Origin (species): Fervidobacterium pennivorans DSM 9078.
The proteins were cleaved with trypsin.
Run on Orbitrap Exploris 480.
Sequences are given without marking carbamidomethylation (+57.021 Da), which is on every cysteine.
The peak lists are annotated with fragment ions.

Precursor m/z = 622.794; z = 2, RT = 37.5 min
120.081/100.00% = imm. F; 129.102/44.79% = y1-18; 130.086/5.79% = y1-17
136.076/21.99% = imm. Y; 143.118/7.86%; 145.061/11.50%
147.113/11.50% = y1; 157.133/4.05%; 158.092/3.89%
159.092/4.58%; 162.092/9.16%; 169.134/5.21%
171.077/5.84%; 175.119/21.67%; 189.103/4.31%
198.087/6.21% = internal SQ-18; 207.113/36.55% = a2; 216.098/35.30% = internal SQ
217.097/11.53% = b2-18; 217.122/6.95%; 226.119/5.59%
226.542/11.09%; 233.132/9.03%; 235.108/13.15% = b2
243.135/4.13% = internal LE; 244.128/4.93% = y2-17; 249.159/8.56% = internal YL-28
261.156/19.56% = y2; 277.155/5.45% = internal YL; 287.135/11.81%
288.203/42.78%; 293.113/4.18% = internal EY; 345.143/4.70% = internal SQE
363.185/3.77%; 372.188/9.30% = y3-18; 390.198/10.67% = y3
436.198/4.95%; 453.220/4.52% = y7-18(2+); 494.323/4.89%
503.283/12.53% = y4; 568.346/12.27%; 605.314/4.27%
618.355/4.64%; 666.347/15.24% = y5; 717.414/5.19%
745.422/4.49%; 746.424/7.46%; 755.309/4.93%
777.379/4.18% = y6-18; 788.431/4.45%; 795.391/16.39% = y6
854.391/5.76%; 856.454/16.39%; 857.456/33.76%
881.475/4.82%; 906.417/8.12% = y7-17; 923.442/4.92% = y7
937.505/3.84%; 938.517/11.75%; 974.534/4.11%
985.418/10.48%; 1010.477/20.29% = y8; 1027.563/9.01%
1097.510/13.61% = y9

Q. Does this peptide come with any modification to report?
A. No, there is none to report.

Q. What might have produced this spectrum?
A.
#1 FSSQEYLENK | 99%

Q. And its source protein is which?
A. Cellobiose phosphorylase (Ferpe_0439, H9UAN6), residues 314 to 323.